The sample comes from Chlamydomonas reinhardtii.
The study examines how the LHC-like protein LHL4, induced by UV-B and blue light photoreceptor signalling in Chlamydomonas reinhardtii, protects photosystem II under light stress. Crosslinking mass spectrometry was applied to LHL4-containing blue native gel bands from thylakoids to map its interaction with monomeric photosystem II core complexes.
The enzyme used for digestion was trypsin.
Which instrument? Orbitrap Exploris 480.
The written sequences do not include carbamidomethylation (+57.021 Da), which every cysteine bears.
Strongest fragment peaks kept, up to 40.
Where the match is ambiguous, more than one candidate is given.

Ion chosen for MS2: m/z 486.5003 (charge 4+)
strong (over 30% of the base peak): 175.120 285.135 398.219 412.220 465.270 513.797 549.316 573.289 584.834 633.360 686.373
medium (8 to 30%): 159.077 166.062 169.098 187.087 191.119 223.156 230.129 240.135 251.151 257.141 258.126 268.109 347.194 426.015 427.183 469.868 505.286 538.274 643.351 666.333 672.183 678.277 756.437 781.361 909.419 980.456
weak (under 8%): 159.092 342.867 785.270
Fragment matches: 175.120 y1, 465.270 y7^2, 513.797 y8^2, 342.867 y8^3, 549.316 y9^2, 584.834 y10^2, 633.360 y11^2, 678.277 b6, 505.286 y8-NH3^2, 191.119 a2, 240.135 int(PAA)
Possible peptides:
* AFQDDTPAAPPPKREFR (fairly confident, 90%)
Mods: none
Calculated monoisotopic mass: 1941.9697 Da
Intensity explained: 37%
Bonds covered: 6 of 16
Species: Chlamydomonas reinhardtii
Precursor neutral mass: 1941.972 Da
Order not shown by the fragments: A1-T6, P11-F16
Likely also present: AWM(ox)AAQDQPHER [z=3] - 258.126 b2, 538.274 y4, 666.333 y5, 781.361 y6, 909.419 y7, 980.456 y8